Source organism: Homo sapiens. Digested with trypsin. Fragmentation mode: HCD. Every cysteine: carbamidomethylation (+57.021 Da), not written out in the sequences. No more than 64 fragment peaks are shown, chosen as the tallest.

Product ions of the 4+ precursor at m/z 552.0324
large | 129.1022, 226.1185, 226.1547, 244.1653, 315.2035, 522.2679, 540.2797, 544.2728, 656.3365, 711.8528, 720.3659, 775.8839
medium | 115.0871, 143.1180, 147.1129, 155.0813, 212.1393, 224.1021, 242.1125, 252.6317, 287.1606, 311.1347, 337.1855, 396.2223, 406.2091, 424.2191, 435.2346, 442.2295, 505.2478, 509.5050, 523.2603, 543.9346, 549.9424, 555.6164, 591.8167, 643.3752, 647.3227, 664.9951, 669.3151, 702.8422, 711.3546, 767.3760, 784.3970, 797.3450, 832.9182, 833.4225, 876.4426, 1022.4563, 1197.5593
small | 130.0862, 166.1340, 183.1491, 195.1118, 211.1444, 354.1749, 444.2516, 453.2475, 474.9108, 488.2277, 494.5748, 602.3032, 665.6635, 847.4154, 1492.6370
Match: [+42.0106]-GLPGSSPQQENRPGDKAEAPK 90%
Modified residues: acetylation on the N-terminus
Chemical formula: C92H149N29O34
Precursor mass error: +8.3 ppm
Intensity explained: 47%
Protein: Prickle-like protein 4 (PRICKLE4, Q2TBC4)
Observed mass: 2204.100 Da
Order taken from the database: G1-L2, P3-S5, N11-R12, P13-D15, K16-A17
Fragment matches:
y1	147.1129
y2	244.1653
y3	315.2035
y4	444.2516
y6	643.3752
y11 2+	591.8167
y12 2+	656.3365
y13 2+	720.3659
y14 2+	784.3970
y14 3+	523.2603
y15 2+	832.9182
y15 3+	555.6164
y16 2+	876.4426
y19 3+	664.9951
b12 2+	647.3227
y1-H2O	129.1022
y1-NH3	130.0862
y2-H2O	226.1547
y13-H2O 2+	711.3546
y13-NH3 2+	711.8528
y14-NH3 2+	775.8839
b2-H2O	195.1118
internal-PGS-H2O	224.1021
internal-PGS	242.1125
internal-PQQ	354.1749